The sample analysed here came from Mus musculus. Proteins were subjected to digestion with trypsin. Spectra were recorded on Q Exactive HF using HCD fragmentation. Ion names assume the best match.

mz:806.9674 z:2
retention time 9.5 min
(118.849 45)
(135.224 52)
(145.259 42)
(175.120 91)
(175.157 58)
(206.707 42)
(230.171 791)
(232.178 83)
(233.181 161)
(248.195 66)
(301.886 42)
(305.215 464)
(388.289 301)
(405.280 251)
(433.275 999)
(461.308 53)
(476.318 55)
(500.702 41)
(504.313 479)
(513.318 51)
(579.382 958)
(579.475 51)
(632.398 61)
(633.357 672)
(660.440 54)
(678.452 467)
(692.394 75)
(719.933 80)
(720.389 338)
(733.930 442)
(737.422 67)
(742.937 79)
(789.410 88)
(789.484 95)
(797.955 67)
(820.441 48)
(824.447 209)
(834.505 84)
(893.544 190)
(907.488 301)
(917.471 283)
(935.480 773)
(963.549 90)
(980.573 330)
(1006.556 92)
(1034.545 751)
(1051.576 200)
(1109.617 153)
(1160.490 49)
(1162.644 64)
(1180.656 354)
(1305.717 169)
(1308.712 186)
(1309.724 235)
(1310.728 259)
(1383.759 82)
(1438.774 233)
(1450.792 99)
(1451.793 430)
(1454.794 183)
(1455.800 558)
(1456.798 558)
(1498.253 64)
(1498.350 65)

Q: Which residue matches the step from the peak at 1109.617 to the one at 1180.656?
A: The gap comes to 71.039. The residue that fits is alanine (A), residue mass 71.037.

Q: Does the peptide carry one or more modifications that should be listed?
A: Yes, this peptide has a TMTpro tag on the N-terminus and a TMTpro tag on K8.

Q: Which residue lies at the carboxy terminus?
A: Q, that is, glutamine.

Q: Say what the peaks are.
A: 579.382 is y2 +K(tmtpro)Q, 678.452 is y3 +V, 893.544 is y5 +SQ, 980.573 is y6 +S, 1109.617 is y7 +E, 1180.656 is y8 +A, 433.275 is b1 +(tmtpro)-Q, 504.313 is b2 +A, 633.357 is b3 +E, 720.389 is b4 +S, 935.480 is b6 +SQ, 1034.545 is b7 +V, 733.930 is b8(2+) +K(tmtpro), 660.440 is y3-H2O, 789.484 is y4-NH3, 963.549 is y6-NH3, 1162.644 is y8-H2O, 789.410 is b5-H2O, 917.471 is b6-H2O, 405.280 is a1, 476.318 is a2, 692.394 is a4, 907.488 is a6, 1006.556 is a7, 797.955 is p-H2O(2+), 305.215 is cleaved tag

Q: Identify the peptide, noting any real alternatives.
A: {"(tmtpro)-QAESSQVK(tmtpro)Q": "confident, 99%"}

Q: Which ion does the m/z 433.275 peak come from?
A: Ion: b1. m/z: 433.275. Corresponds to the first residue (Q), charge 1+.

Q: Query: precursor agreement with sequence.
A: With a calculated m/z of 806.9611, the error comes to +7.8 ppm.

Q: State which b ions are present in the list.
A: b1, b2, b3, b4, b6, b7 and b8.

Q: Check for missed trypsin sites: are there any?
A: The missed-cleavage count is 1, with no cut after K8.